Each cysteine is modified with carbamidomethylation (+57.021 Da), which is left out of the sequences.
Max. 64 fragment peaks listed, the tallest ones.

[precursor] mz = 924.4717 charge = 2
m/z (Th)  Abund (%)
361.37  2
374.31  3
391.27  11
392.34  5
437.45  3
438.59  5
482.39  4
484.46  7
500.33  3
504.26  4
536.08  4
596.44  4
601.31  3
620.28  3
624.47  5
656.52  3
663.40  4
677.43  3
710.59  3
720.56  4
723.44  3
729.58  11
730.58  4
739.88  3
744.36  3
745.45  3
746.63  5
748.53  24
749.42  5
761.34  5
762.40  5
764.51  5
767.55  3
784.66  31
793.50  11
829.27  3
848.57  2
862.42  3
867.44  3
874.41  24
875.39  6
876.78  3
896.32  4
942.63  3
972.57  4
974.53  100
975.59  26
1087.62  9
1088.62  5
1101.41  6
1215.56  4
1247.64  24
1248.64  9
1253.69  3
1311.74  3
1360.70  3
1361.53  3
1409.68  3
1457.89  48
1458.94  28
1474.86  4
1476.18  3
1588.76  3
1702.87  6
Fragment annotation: 374.31: y(3) +NLK | 748.53: y(6) +PNY | 974.53: y(8) +PE | 1087.62: y(9) +L | 1247.64: y(10) +C | 624.47: y(10)^2 | 1360.70: y(11) +I | 1457.89: y(12) +P | 729.58: y(12)^2 | 793.50: y(13)^2 +Q | 391.27: b(3) +YVQ | 601.31: b(5) +PI | 761.34: b(6) +C | 874.41: b(7) +L | 1311.74: b(11) | 1474.86: b(12) +Y | 1588.76: b(13) +N | 784.66: y(13)-18^2 | 744.36: b(6)-17 | 749.42: y(6) iso1 | 875.39: b(7) iso1 | 975.59: y(8) iso1 | 1088.62: y(9) iso1 | 1248.64: y(10) iso1 | 1361.53: y(11) iso1 | 1458.94: y(12) iso1
Candidate peptides:
  YVQPICLPEPNYNLK - 99%
Modified residues: only the fixed ones
Elemental formula: C85H130N20O24S
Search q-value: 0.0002

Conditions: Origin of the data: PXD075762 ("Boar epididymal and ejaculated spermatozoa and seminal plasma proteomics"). The sample originates from Sus scrofa domesticus. Conditions of this sample: strain: Pietrain; material: epididymal spermatozoa; health: mature fertile; fraction: gel band 18; extract: SDS extraction, SDS-PAGE in-gel tryptic digest. The peptides come from proteins digested with trypsin. Note that the data were acquired on LTQ Orbitrap Velos with CID fragmentation. Fragment m/z values are accurate only to about 0.5.